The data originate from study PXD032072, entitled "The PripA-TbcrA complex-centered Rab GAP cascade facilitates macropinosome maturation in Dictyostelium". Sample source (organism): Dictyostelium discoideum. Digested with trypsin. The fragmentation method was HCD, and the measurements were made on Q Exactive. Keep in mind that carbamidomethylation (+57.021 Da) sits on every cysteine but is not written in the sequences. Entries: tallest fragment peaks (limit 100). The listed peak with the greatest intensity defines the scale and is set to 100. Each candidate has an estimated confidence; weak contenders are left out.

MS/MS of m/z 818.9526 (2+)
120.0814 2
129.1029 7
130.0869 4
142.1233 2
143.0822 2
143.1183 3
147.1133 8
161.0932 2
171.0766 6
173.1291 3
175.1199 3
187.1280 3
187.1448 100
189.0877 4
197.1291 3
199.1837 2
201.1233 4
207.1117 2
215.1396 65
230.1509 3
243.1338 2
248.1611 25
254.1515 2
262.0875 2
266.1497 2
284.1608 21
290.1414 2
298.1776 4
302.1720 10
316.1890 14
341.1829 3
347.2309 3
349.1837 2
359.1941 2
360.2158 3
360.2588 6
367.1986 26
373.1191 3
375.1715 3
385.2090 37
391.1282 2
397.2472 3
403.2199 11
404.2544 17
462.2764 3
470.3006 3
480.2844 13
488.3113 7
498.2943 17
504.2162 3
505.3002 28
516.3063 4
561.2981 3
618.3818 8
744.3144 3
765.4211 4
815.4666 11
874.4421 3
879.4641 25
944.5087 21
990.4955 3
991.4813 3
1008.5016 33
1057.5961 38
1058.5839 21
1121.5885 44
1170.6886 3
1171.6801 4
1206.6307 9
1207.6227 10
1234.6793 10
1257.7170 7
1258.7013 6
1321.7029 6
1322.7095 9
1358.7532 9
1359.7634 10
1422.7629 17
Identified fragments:
147.1133 → y1
248.1611 → y2
347.2309 → y3
404.2544 → y4
505.3002 → y5
618.3818 → y6
765.4211 → y7
879.4641 → y8
1008.5016 → y9
1121.5885 → y10
561.2981 → y10²⁺
1234.6793 → y11
1321.7029 → y12
1422.7629 → y13
215.1396 → b2
316.1890 → b3
403.2199 → b4
516.3063 → b5
129.1029 → y1-H2O
130.0869 → y1-NH3
230.1509 → y2-H2O
815.4666 → y8-CH4SO
944.5087 → y9-CH4SO
990.4955 → y9-H2O
991.4813 → y9-NH3
1057.5961 → y10-CH4SO
1257.7170 → y12-CH4SO
1358.7532 → y13-CH4SO
197.1291 → b2-H2O
298.1776 → b3-H2O
385.2090 → b4-H2O
498.2943 → b5-H2O
187.1448 → a2
488.3113 → a5
161.0932 → int(TS-CO)
171.0766 → int(TS-H2O)
173.1291 → int(SI-CO)
189.0877 → int(TS)
201.1233 → int(SI)
243.1338 → int(IE)
262.0875 → int(NM[+15.9949])
284.1608 → int(ITS-H2O)
302.1720 → int(ITS)
359.1941 → int(TGVT)
373.1191 → int(ENM[+15.9949]-H2O)
375.1715 → int(NM[+15.9949]I)
391.1282 → int(ENM[+15.9949])
504.2162 → int(IENM[+15.9949])
1322.7095 → y12 isotope
1359.7634 → y13-CH4SO isotope
Likeliest peptide: TITSIIENM[+15.9949]ITGVTK
Confidence: 99%
Lower-ranked matches: none
Modifications: oxidation on M9 | Formula: C70H125N17O25S | Monoisotopic mass: 1635.8753 Da | Precursor mass error: +9.4 ppm | Matched intensity: 83% | Backbone bonds with an ion: 13 of 14 | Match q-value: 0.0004 | Protein: Large ribosomal subunit protein uL6 (rpl9, Q54XI5) | Position in protein: 70-84 | Protein's organism: Dictyostelium discoideum | Measured neutral mass: 1635.891 Da | Residues whose order the peaks leave open: T1-I2